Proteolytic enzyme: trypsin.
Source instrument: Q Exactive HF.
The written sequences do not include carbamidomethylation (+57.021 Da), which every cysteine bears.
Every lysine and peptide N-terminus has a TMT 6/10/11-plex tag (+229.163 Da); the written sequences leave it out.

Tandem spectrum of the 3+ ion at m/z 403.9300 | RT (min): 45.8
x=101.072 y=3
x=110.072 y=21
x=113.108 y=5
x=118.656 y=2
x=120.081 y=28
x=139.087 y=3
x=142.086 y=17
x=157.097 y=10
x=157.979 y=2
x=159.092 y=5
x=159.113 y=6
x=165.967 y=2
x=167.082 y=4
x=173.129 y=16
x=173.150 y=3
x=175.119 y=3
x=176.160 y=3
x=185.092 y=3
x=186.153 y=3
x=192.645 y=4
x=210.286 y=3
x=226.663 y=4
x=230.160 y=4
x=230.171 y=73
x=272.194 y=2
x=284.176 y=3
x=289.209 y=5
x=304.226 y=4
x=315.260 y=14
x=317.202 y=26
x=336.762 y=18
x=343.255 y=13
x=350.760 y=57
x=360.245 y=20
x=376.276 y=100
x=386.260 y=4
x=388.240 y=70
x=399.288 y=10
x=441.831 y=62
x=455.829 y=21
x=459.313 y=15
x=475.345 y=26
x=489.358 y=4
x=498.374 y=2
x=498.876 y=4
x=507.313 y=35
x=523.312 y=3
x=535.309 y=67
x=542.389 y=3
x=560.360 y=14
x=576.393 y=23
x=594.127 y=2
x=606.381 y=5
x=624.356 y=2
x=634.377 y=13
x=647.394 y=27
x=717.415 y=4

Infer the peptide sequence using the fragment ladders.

The precursor ion at m/z 403.9300 carries charge 3+, so its neutral mass is 1208.768 Da.

The y-ion series, read from the C-terminus, with a start of 19.018 (water plus a proton):
y1 376.276: +357.258 = K(+229.16)
y2 475.345: +99.069 = V
y3 576.393: +101.048 = T
Intact peptide (MH+) less the final y ion: 633.38 = an unresolved gap

b series, read from the N-terminus, beginning at a proton (1.007):
b1 317.202: +316.195 = S with the terminal +229.16
b2 388.240: +71.038 = A
b3 535.309: +147.069 = F
b4 634.377: +99.068 = V
From: last b ion; to: whole peptide (MH+ - H2O); difference: 557.39 = an unresolved gap

So the match is SAFVTVK, and its mass works out to 1208.753 Da.

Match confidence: 90%
Ion assignments:
Imm-F 120.081
tag ion 230.171
a1 289.209
b1 317.202
a2 360.245
y1 376.276
b2 388.240
y2 475.345
a3 507.313
b3 535.309
y3 576.393
a4 606.381
b4 634.377
b5-H2O 717.415